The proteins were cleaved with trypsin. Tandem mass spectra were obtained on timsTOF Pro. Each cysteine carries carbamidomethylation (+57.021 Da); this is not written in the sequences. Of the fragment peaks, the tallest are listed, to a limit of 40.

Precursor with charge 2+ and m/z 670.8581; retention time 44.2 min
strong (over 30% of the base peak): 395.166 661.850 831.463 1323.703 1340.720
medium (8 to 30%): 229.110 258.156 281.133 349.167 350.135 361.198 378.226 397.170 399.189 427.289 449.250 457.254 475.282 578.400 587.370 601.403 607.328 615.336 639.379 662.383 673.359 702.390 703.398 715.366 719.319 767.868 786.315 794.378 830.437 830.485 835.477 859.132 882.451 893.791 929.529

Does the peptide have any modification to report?
Modifications to report: none.

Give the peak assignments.
361.198	y2
587.370	y4
702.390	y5
830.437	y6
929.529	y7
457.254	y3-NH3
395.166	b3-NH3
661.850	prec-H2O(2+)

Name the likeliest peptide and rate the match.
QPWVQDLLWR, probability 99%

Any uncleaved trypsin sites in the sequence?
None.

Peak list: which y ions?
y2, y4, y5, y6 and y7.